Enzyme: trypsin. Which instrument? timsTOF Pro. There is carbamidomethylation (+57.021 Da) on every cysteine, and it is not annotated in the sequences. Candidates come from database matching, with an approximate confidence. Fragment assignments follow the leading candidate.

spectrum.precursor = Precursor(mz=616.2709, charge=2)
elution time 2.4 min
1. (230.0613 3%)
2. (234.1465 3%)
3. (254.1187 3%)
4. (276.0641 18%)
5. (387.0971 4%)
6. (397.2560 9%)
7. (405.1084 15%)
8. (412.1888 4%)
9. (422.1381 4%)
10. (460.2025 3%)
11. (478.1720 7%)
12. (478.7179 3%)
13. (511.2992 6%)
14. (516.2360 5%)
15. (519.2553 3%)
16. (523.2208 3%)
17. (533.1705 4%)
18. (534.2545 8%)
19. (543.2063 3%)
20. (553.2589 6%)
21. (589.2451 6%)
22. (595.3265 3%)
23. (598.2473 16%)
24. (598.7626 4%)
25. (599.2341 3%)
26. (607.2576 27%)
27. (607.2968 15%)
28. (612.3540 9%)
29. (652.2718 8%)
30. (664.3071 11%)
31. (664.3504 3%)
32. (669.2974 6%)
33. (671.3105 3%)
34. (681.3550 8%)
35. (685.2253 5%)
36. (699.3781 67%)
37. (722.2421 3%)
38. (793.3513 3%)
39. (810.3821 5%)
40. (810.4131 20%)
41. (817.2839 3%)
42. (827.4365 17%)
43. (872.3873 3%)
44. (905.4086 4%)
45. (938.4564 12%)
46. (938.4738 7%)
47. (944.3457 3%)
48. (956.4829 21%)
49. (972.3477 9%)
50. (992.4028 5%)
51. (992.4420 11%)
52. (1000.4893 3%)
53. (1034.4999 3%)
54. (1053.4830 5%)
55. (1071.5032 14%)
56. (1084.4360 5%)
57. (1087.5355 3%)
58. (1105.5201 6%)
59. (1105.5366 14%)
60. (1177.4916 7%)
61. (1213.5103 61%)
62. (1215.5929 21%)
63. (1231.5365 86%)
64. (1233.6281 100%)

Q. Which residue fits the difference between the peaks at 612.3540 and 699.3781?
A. The peaks are 87.0241 apart, matching serine (S) with residue mass 87.0320.

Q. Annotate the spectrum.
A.
276.0641  b2
387.0971  b3-H2O
397.2560  y3
405.1084  b3
511.2992  y4
533.1705  b4
595.3265  y5-NH3
612.3540  y5
699.3781  y6
810.4131  y7-NH3
817.2839  b7-H2O
827.4365  y7
938.4738  y8-H2O
956.4829  y8
972.3477  b8
1071.5032  y9
1231.5365  parent

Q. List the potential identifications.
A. CDEQSTNHLK, 99%

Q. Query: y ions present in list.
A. y3, y4, y5, y6, y7, y8 and y9.

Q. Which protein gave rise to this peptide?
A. polynucleotide adenylyltransferase (BJG266_LOCUS11421, A0A814AYD8, Adineta steineri), residues 670 to 679; it is shared, with other genes numbering 10.

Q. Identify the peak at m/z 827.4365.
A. Identity of m/z 827.4365: y7 - the last 7 residues (QSTNHLK), charge 1+.